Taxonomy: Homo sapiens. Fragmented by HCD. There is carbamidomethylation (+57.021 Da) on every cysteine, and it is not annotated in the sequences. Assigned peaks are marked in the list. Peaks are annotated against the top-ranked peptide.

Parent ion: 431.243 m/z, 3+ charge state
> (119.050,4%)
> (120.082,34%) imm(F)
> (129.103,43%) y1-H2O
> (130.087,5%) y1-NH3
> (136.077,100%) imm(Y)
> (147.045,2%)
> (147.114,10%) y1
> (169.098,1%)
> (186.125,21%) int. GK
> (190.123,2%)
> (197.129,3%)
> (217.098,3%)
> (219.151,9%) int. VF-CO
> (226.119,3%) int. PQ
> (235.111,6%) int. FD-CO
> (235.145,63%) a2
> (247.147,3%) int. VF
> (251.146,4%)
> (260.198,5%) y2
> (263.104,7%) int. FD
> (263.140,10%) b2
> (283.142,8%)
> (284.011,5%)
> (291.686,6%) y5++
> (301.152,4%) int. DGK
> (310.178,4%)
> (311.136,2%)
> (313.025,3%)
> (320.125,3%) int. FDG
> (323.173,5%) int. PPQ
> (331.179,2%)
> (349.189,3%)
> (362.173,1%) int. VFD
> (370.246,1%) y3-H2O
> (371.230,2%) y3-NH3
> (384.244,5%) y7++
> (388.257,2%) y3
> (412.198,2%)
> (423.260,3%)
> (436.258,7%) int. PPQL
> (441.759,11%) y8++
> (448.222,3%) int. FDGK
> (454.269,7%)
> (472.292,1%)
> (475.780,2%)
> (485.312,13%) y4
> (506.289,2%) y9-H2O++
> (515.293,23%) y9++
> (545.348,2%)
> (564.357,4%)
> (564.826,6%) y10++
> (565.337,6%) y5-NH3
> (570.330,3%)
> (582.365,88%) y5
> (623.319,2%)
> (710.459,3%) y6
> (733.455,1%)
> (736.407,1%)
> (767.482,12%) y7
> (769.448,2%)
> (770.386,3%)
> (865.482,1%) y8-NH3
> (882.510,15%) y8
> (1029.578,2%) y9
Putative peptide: YVFDGKPPQLK
Assignment confidence: 99%
Alternatives: nothing close
Modified residues: none | Intensity explained: 87% | Cleavages seen: 10 of 10 | Organism: Homo sapiens | Order taken from the database: none